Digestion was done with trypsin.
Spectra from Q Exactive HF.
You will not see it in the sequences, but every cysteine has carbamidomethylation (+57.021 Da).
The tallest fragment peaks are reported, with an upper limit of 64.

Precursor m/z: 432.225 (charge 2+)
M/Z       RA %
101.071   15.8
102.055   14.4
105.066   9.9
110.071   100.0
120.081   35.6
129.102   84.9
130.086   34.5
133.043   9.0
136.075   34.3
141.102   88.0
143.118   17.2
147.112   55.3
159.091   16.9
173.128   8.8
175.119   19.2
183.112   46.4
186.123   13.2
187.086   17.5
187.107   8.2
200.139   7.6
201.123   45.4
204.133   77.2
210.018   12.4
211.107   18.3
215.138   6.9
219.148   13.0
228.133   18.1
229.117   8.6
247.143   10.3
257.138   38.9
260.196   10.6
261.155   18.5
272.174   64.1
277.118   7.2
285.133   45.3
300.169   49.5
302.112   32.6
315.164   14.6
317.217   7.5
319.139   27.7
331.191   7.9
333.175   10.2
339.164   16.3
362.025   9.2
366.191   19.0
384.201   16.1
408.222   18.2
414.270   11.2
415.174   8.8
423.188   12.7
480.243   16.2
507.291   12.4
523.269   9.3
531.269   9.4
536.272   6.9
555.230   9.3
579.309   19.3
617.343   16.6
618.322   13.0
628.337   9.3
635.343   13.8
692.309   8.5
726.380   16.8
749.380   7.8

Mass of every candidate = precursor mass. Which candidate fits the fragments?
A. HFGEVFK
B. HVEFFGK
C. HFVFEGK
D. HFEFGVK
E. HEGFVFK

C fits best. b and y ions that find a matching peak: 4 for A, 3 for B, 9 for C, 4 for D and 2 for E.

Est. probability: 0.99
Marked peaks: 102.055 (imm. E), 110.071 (imm. H), 120.081 (imm. F), 129.102 (y1-H2O), 130.086 (y1-NH3), 147.112 (y1), 186.123 (y2-H2O), 187.107 (y2-NH3), 204.133 (y2), 257.138 (a2), 285.133 (b2), 315.164 (y3-H2O), 333.175 (y3), 366.191 (b3-H2O), 384.201 (b3), 480.243 (y4), 531.269 (b4), 579.309 (y5), 726.380 (y6)